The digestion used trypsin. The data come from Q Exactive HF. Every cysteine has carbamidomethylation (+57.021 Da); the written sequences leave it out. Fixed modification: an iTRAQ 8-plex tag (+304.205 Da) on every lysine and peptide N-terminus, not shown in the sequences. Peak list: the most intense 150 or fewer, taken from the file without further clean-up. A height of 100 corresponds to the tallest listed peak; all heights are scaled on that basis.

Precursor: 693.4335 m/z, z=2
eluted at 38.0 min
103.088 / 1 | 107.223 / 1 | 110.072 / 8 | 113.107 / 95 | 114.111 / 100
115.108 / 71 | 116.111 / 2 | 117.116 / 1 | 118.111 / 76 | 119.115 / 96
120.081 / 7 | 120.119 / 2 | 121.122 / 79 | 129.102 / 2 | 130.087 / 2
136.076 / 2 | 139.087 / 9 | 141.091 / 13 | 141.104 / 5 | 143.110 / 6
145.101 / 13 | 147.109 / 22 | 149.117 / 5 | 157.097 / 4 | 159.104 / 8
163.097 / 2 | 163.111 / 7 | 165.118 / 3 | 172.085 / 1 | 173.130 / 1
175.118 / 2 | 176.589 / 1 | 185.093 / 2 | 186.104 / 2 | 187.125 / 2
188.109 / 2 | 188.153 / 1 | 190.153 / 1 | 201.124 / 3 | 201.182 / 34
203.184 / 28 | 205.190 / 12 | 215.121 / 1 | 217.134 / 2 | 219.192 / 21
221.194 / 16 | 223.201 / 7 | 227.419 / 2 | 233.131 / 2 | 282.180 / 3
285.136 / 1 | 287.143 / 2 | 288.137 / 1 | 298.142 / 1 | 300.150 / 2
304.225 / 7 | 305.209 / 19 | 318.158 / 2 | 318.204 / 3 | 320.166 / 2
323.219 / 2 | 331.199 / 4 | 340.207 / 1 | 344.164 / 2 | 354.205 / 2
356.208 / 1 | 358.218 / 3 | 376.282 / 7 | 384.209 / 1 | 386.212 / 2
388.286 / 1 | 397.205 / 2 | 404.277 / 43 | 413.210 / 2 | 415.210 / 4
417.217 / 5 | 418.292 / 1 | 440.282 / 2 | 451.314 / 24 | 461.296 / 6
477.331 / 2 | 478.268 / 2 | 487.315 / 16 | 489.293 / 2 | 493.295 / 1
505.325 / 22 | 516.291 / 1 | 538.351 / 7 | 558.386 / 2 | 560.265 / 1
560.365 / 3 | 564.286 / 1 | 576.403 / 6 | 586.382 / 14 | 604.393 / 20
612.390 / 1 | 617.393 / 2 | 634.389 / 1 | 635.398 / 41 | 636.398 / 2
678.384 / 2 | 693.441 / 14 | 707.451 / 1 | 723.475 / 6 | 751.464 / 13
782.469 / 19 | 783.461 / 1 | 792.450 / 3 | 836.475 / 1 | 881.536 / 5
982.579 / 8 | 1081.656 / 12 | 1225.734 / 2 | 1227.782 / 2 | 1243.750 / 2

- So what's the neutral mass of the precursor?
  With 1.00728 as the proton mass, (m/z − 1.00728) × 2 = 1384.852 Da.

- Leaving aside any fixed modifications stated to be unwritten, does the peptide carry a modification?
  No, there is none to report.

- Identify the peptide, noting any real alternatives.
  VTVFPSK
Estimated probability: 99%

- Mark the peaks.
  451.314: y1 +K, 538.351: y2 +S, 635.398: y3 +P, 782.469: y4 +F, 881.536: y5 +V, 982.579: y6 +T, 404.277: b1 +V, 505.325: b2 +T, 604.393: b3 +V, 751.464: b4 +F, 617.393: y3-18, 487.315: b2-18, 586.382: b3-18, 376.282: a1, 477.331: a2, 576.403: a3, 305.209: intact tag, 113.107: reporter ion, 114.111: reporter ion, 115.108: reporter ion, 116.111: reporter ion, 117.116: reporter ion, 118.111: reporter ion, 119.115: reporter ion, 120.119: reporter ion, 121.122: reporter ion, 636.398: y3 iso1